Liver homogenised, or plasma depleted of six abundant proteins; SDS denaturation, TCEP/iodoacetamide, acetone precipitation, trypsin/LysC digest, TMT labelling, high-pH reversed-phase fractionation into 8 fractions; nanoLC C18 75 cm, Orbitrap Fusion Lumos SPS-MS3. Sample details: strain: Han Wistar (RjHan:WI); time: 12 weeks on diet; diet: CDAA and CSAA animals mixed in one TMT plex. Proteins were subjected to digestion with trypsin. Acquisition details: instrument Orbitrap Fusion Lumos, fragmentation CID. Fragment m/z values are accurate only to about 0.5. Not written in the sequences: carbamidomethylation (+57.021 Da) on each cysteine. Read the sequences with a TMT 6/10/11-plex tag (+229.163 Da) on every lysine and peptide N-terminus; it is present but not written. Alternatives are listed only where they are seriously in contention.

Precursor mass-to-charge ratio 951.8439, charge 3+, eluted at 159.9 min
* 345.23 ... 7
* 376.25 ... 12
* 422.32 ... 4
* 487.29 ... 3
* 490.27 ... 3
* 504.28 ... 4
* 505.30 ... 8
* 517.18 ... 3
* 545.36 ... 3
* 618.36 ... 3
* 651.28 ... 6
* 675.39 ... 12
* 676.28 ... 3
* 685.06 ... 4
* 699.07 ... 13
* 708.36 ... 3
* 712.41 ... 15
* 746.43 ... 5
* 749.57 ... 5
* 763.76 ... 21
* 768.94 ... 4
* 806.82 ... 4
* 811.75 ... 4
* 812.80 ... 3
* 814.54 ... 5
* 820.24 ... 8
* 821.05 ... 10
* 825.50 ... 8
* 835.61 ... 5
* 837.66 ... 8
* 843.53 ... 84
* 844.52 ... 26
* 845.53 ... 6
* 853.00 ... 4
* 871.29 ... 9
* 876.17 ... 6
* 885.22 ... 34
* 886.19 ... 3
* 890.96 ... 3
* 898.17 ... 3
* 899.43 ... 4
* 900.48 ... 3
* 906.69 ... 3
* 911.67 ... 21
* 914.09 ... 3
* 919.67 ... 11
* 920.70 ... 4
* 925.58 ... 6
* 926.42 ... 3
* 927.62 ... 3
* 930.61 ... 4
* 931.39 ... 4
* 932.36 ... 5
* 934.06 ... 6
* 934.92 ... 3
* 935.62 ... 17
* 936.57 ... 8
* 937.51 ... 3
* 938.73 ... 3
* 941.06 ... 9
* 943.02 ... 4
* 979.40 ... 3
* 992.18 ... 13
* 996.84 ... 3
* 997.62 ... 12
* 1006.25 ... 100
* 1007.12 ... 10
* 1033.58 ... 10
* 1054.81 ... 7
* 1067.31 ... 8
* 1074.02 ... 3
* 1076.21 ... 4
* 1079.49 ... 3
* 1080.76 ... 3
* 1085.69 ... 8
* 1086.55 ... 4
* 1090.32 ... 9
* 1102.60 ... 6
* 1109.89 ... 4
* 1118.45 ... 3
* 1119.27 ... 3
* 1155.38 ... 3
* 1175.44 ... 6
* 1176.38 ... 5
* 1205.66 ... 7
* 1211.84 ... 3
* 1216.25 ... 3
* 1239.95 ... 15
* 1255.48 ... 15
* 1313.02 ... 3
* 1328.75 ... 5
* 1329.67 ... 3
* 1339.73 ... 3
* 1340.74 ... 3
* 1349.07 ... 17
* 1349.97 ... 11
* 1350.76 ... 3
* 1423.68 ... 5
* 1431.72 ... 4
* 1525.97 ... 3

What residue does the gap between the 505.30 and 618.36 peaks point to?
They sit 113.06 apart, and that matches leucine or isoleucine (L/I) (residue mass 113.08).

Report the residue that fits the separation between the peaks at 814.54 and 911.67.
Observed difference: 97.13. Matching residue: proline (P). Residue mass: 97.05.

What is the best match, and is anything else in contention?
DSILRPEVAGEENEELPAGIEK
ID confidence: almost certain, 99%

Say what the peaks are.
| m/z | ion |
|---|---|
| 345.23 | b1 |
| 376.25 | y1 |
| 487.29 | y2-H2O |
| 505.30 | y2 |
| 545.36 | b3 |
| 618.36 | y3 |
| 675.39 | y4 |
| 676.28 | y4 isotope |
| 699.07 | b11^2+ |
| 746.43 | y5 |
| 763.76 | b12^2+ |
| 814.54 | b5 |
| 825.50 | y6-H2O |
| 843.53 | y6 |
| 844.52 | y6 isotope |
| 885.22 | b14^2+ |
| 911.67 | b6 |
| 1006.25 | b16^2+ |
| 1085.69 | y8 |
| 1086.55 | y8 isotope |
| 1090.32 | b18^2+ |
| 1211.84 | y20^2+ |
| 1239.95 | b21^2+ |
| 1255.48 | y21^2+ |
| 1328.75 | y10 |
| 1329.67 | y10 isotope |

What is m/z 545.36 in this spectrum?
That peak, m/z 545.36, is b3: the first 3 residues (DSI), charge 1+.

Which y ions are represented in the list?
y1, y2, y3, y4, y5, y6, y8, y10, y20 and y21.

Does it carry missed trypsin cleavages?
No.